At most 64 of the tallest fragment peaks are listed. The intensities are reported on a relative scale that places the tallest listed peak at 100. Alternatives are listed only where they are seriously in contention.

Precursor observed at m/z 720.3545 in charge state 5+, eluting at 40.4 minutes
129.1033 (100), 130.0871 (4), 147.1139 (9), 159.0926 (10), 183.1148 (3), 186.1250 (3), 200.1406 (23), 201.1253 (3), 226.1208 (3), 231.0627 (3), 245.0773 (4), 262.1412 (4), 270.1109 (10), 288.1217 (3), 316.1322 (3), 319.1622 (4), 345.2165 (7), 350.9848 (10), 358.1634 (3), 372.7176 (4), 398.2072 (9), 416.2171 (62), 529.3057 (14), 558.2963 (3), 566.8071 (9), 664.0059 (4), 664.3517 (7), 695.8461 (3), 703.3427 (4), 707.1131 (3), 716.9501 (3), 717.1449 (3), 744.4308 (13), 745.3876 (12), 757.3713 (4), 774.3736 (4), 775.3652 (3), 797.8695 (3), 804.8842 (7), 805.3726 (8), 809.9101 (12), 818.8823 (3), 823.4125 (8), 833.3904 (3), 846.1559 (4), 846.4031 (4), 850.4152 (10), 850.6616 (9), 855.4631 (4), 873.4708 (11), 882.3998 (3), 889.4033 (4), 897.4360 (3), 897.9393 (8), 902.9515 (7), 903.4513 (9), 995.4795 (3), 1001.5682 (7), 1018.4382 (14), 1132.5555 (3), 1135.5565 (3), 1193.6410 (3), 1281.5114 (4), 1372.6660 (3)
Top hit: AKKDDTDDEIAKYDGKWEVEEMKESKLPGDK [confident]
Modified residues: none | Chemical formula: C155H245N39O57S | Mass error: +4.7 ppm | Precursor neutral mass: 3596.736 Da | Order not shown by the fragments: A1-K2, K3-D5, T6-D7, I10-D14, S25-K26
Fragment annotation:
129.1033 100 y1-H2O
130.0871 4 y1-NH3
147.1139 9 y1
159.0926 10 immonium W
183.1148 3 b2-NH3
186.1250 3 internal GK
200.1406 23 b2
201.1253 3 none
226.1208 3 none
231.0627 3 internal DD
245.0773 4 internal DE
262.1412 4 y2
270.1109 10 internal PGD
288.1217 3 none
316.1322 3 internal WE
319.1622 4 y3
345.2165 7 none
350.9848 10 none
358.1634 3 internal DEI
372.7176 4 y7^2
398.2072 9 y4-H2O
416.2171 62 y4
529.3057 14 y5
558.2963 3 b5
566.8071 9 y10^2
664.0059 4 y17^3
664.3517 7 none
695.8461 3 y12^2
703.3427 4 none
707.1131 3 none
716.9501 3 prec-NH3^5
717.1449 3 prec-NH3^5 13C
744.4308 13 y7
745.3876 12 y13^2
757.3713 4 none
774.3736 4 b7
775.3652 3 none
797.8695 3 none
804.8842 7 b14^2
805.3726 8 none
809.9101 12 y14^2
818.8823 3 none
823.4125 8 none
833.3904 3 b15^2
846.1559 4 none
846.4031 4 none
850.4152 10 none
850.6616 9 none
855.4631 4 y8-H2O
873.4708 11 y8
882.3998 3 none
889.4033 4 b8
897.4360 3 b16^2
897.9393 8 none
902.9515 7 y15^2
903.4513 9 y15^2 13C
995.4795 3 none
1001.5682 7 y9
1018.4382 14 b9
1132.5555 3 none
1135.5565 3 none
1193.6410 3 none
1281.5114 4 none
1372.6660 3 none

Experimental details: Species of origin: Homo sapiens. Proteins were cut into peptides with trypsin. How were the ions fragmented? By HCD.